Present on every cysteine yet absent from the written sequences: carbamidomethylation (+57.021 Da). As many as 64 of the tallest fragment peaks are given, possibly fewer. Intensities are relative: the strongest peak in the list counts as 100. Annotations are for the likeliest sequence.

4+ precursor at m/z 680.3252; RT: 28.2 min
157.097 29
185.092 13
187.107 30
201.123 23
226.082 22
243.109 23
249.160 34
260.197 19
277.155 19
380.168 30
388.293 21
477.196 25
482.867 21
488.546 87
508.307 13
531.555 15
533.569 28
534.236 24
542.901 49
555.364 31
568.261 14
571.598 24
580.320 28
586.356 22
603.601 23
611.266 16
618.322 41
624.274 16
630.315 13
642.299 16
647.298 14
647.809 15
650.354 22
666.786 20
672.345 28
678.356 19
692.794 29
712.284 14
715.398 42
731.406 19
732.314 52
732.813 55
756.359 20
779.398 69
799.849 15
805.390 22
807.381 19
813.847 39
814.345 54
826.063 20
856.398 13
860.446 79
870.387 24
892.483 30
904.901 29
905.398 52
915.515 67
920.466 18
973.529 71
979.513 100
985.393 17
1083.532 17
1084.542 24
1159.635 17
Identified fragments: y2 at 260.197; y3 at 388.293; y5 at 650.354; y6 at 779.398; y7 at 892.483; y8 at 979.513; y21^3 at 826.063; b2 at 243.109; b3 at 380.168; b5 at 642.299; b13^2 at 732.314; b13^3 at 488.546; b14^2 at 813.847; b14^3 at 542.901; b15^2 at 870.387; b17^3 at 647.298; y5-CH4SO at 586.356; y6-CH4SO at 715.398; y8-CH4SO at 915.515; b2-NH3 at 226.082; b16-H2O^2 at 904.901; b16-NH3^2 at 905.398; b13^2 M+1 at 732.813; b14^2 M+1 at 814.345
Candidates, best first:
1. NQHVYHGGNFHGDYISLEM[Oxidation]DKLK (firm, 99%)
Chemical formula: C120H176N34O37S | Precursor mass error: +2.2 ppm | Explained intensity: 50% | Cleavages seen: 11 of 22 | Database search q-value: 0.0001 | Order not shown by the fragments: N1-Q2, V4-Y5, H6-D13, M19-D20, L22-K23

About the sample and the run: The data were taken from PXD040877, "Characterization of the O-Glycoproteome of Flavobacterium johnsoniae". Derived from Flavobacterium johnsoniae UW101. Sample details: strain: UW101; extract: SDS-PAGE gel bands, trypsin digest. Peptides were generated by digestion with trypsin. Which instrument? Orbitrap Fusion Lumos.